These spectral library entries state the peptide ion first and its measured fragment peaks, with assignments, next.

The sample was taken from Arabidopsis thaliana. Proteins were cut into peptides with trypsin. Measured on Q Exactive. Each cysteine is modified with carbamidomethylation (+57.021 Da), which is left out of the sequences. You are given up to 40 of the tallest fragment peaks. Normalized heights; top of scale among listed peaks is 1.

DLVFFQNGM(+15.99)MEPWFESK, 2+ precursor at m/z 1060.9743
(328.186 0.353) b3+
(363.190 0.094) y3+
(475.255 0.119) b4+
(510.258 0.142) y4+
(560.249 0.109) EPWF internal
(622.345 0.040)
(647.289 0.052) PWFES internal
(696.342 0.066) y5+
(775.379 0.043) y6-H2O+
(793.394 1.000) y6+
(904.428 0.077) b8-NH3+
(922.436 0.084) y7+
(1053.473 0.167) y8+
(1192.561 0.195)
(1307.579 0.161) y11-CH4SO+
(1371.565 0.367) y11+
(1482.601 0.361) y12-NH3+
Certainty: 95%

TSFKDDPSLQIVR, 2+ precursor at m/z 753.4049
(506.223 0.031) FKDD internal
(519.292 0.036)
(579.279 0.073) b5+
(585.826 0.205) y10++
(590.326 0.022)
(628.412 0.020) y5+
(659.363 0.204) y11++
(694.297 0.121) b6+
(702.884 0.067) y12++
(715.450 0.020) y6+
(722.380 0.022)
(744.402 0.103) precursor-H2O++
(795.483 0.025) y7-NH3+
(806.401 0.090)
(812.498 1.000) y7+
(927.526 0.226) y8+
(934.456 0.182)
(1033.528 0.107)
(1042.553 0.651) y9+
(1120.562 0.087)
(1170.642 0.177) y10+
(1221.602 0.075)
(1317.704 0.081) y11+
Certainty: 99%